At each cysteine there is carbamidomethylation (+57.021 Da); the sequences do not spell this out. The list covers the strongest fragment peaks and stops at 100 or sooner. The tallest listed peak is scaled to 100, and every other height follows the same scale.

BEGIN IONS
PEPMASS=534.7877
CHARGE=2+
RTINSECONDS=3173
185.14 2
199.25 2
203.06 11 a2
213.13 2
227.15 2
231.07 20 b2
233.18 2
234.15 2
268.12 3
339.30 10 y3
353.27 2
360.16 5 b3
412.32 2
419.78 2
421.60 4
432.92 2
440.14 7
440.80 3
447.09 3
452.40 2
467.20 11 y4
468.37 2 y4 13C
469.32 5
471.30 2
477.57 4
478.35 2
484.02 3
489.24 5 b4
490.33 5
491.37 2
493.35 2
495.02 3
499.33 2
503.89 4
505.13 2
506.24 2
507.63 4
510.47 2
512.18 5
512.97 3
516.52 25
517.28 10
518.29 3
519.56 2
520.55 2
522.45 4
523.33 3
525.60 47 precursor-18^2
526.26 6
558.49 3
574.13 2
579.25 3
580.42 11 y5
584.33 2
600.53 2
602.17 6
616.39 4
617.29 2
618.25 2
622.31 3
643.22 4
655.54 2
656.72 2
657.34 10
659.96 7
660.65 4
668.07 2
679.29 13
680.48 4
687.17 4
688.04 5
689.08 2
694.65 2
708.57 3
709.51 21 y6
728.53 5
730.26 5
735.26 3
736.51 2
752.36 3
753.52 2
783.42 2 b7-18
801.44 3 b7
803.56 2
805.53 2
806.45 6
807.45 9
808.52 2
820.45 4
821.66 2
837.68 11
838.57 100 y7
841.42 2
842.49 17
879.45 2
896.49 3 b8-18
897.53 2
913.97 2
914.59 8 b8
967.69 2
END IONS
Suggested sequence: TEEELQALK(+8)
Estimated probability: 0.99
Other contenders: -
Modified residues: a heavy SILAC label on K9 | Elemental formula: C39[13C]6H77N9[15N]2O18 | Calculated mass: 1067.5590 Da | Mass error: +1.7 ppm | Explained intensity: 44% | Bonds covered: 7 of 8 | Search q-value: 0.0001 | Source protein: Methionine aminopeptidase (map, P0A078) | Residues: 5-13 | Neutral mass: 1067.561 Da

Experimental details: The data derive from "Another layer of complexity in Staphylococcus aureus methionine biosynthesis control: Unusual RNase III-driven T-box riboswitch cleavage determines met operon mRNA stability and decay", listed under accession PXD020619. Sample species: Staphylococcus aureus subsp. aureus str. Newman. Peptides were generated by digestion with trypsin. The experiment used CID for fragmentation. Fragments were measured at unit resolution, so match them within 0.5 m/z.